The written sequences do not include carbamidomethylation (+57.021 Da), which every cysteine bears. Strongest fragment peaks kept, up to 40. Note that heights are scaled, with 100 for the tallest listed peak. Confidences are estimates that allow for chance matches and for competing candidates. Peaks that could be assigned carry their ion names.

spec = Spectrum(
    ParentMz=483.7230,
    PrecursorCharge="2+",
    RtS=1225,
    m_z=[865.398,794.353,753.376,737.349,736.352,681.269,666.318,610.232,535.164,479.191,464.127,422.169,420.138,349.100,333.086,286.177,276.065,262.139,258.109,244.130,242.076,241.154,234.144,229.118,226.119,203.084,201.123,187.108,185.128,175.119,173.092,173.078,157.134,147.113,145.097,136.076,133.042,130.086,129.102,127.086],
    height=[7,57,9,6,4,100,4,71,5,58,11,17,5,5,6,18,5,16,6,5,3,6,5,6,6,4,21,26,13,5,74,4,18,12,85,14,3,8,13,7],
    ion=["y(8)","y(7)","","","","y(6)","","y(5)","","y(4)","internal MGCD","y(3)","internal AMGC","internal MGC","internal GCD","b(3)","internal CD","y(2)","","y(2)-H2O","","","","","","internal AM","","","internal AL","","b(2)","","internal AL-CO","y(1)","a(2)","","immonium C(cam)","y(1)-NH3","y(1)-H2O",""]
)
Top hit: TALAMGCDK [confident, 99%]
Chemical formula: C38H67N11O14S2; Calculated mass: 965.4310 Da; Error: +0.4 ppm; Matched intensity: 82%; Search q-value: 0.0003; Residues whose order the peaks leave open: none

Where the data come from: The protein sample was treated with trypsin for digestion. Acquisition details: instrument Q Exactive HF, fragmentation HCD.